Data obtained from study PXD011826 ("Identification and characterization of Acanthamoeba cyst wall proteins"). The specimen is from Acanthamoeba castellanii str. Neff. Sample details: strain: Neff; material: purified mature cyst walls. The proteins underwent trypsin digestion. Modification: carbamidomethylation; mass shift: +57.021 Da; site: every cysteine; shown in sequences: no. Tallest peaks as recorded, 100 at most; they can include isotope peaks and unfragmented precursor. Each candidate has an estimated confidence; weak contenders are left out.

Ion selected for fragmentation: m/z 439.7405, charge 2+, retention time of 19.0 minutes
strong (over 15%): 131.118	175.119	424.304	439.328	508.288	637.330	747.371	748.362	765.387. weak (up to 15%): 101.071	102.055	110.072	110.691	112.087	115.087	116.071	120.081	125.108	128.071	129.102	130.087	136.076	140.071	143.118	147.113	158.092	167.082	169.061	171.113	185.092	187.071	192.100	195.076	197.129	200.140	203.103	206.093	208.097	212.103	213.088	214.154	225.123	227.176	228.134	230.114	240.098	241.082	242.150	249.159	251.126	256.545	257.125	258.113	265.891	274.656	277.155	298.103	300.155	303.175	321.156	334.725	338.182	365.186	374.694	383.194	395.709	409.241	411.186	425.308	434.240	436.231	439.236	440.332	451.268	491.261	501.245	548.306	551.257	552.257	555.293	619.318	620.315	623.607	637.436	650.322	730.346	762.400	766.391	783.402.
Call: LQEGLYR
Confidence in the match: 99%
Alternatives: none
Precursor error: +0.8 ppm
Cleavages seen: 6 of 6
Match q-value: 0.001
Species: Acanthamoeba castellanii
Observed mass: 877.466 Da
Order not fixed by the main ion series: none
Marked peaks:
y5 637.330
y4 508.288
y6-17 748.362
y6-18 747.371
y6 765.387
y1 175.119
imm Y 136.076
y2-17 321.156
y2 338.182
y5-18 619.318
b2 242.150
b2-17 225.123
y1-17 158.092
int(GL-28) 143.118
int(EGL) 300.155
y3 451.268
y6^2 383.194
y5-18 isotope 620.315
int(EG) 187.071
imm E 102.055
imm R-17 112.087
int(LY-28) 249.159
imm Q 101.071
b4-17 411.186
y6 isotope 766.391
y4-17 491.261
int(EG-18) 169.061
y3-17 434.240
a2 214.154
int(GL) 171.113
int(LY) 277.155